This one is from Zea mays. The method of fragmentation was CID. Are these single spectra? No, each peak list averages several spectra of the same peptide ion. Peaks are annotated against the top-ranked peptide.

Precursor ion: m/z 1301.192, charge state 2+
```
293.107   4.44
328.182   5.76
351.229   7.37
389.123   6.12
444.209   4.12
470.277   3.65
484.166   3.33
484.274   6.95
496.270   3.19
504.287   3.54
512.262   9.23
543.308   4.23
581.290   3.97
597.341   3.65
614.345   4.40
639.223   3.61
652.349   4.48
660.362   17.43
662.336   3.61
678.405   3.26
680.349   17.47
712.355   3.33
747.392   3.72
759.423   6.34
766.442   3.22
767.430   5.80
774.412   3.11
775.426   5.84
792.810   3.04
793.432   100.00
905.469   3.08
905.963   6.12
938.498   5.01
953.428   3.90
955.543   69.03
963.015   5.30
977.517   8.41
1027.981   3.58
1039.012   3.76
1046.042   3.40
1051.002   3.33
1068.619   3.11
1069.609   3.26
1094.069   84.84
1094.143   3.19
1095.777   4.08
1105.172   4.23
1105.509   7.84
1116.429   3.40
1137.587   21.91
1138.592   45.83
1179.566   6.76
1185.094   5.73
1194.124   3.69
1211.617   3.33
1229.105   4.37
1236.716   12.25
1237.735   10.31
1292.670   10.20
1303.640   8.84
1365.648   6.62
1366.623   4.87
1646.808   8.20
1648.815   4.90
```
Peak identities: 328.182 = b3, 389.123 = int SDDA, 484.274 = a5, 512.262 = b5, 652.349 = a7, 660.362 = y6, 662.336 = b7-H2O, 680.349 = b7, 759.423 = y7, 775.426 = b8-H2O, 793.432 = b8, 955.543 = y9, 977.517 = b10, 1068.619 = y10, 1069.609 = y10 isotope, 1094.069 = y22++, 1137.587 = y23++, 1179.566 = b12, 1194.124 = y24++, 1236.716 = y12, 1237.735 = y12 isotope, 1292.670 = prec-NH3++, 1365.648 = b14, 1646.808 = b17
Proposed peptide: DVISPPALPSSDDAPAIPVVDLSVAR 0.99
Molecular formula: C115H189N29O39 | Monoisotopic mass: 2600.3697 Da | Order not shown by the fragments: D1-V2, P6-A7, P9-S10, S11-D12, D13-A14, P15-A16, P18-V19, D21-R26